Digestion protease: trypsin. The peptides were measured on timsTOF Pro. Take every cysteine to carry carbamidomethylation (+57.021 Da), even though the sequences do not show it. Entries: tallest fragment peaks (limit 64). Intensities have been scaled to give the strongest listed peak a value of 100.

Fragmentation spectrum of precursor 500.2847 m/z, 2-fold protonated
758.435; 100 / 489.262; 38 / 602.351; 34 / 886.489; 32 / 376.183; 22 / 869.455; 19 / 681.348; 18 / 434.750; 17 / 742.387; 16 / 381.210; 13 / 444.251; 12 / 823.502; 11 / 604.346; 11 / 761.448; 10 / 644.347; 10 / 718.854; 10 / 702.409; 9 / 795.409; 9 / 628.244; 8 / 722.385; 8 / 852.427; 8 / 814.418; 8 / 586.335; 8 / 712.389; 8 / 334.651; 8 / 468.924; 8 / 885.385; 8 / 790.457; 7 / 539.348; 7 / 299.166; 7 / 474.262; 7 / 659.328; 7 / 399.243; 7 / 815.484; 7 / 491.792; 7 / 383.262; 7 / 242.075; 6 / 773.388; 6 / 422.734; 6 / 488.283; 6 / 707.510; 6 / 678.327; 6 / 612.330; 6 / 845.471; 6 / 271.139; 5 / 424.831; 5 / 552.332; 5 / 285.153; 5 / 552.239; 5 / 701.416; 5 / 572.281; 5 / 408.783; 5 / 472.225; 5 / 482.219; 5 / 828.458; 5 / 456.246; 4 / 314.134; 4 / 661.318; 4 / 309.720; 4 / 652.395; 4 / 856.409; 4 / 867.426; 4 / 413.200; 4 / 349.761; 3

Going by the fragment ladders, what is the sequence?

In neutral form, the 2+ precursor at m/z 500.2847 has a mass of 998.555 Da.

Beginning at water plus a proton (19.018), read the y ions from the C-terminus:
y? 376.183: +357.165 = unidentified residues
y? 489.262: +113.079 = L/I
y? 602.351: +113.089 = L/I
y? 701.416: +99.065 = V
y? 758.435: +57.019 = G
y? 886.489: +128.054 = Q
What remains between the final y ion and the whole peptide (MH+)? 113.07 = L/I

Putting the steps together: LQGVLL[357.165 Da]. This is not a full sequence. L = Leu or Ile.

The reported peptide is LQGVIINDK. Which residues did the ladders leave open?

Gap 357.165 -> NDK (357.165)
Whole peptide: calculated 998.576 Da, measured 998.555.

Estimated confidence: 90%
Fragment matches:
m/z 285.153: int. QGV
m/z 299.166: b3
m/z 376.183: y3
m/z 381.210: b4-NH3
m/z 383.262: int. GVII
m/z 434.750: y8-H2O(2+)
m/z 489.262: y4
m/z 602.351: y5
m/z 701.416: y6
m/z 758.435: y7
m/z 869.455: y8-NH3
m/z 886.489: y8